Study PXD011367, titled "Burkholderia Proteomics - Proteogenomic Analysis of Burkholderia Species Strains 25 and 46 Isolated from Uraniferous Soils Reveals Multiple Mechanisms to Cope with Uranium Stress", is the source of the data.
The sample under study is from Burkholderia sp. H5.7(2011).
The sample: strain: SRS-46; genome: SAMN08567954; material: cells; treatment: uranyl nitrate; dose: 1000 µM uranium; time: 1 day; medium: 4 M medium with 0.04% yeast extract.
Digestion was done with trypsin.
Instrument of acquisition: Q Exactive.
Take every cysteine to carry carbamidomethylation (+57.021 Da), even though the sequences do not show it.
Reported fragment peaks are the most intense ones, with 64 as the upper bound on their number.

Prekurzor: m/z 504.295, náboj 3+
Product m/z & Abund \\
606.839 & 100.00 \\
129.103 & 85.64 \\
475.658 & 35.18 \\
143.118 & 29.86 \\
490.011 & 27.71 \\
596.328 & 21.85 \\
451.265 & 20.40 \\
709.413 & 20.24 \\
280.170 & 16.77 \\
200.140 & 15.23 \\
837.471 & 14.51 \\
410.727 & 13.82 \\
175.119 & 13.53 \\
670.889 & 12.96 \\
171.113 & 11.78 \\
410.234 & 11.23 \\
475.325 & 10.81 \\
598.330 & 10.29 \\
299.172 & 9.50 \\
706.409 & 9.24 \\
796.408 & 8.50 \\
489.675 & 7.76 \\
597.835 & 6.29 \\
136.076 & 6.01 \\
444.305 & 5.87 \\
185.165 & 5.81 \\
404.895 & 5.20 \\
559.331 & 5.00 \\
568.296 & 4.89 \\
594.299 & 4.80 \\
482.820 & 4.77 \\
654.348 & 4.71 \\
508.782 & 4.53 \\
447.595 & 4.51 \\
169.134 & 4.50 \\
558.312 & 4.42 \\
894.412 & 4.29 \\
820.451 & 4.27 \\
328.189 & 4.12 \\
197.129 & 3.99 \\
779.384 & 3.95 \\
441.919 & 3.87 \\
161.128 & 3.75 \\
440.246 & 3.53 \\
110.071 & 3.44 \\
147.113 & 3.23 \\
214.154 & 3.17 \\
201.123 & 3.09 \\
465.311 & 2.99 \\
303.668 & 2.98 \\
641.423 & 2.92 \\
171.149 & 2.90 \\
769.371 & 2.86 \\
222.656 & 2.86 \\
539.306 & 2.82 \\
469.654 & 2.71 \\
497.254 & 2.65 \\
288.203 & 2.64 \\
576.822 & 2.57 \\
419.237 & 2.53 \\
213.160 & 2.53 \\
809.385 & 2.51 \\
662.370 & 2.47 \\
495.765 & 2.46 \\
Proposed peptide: VAKPVDKVDDRIR 0.99
Chemical formula: C65H115N21O20
Bonds covered: 10 of 12
Order not shown by the fragments: K7-D9
Peak identities: 606.839 -> y10(2+) | 143.118 -> a2 | 451.265 -> y7(2+) | 280.170 -> y4(2+) | 175.119 -> y1 | 670.889 -> y11(2+) | 171.113 -> b2 | 598.330 -> y10-NH3(2+) | 706.409 -> y12(2+) | 597.835 -> y10-H2O(2+) | 444.305 -> y3 | 404.895 -> y10(3+) | 559.331 -> y4 | 654.348 -> int. PVDKVD | 508.782 -> y8(2+) | 447.595 -> y11(3+) | 558.312 -> y9(2+) | 222.656 -> y3(2+) | 288.203 -> y2 | 662.370 -> y11-NH3(2+)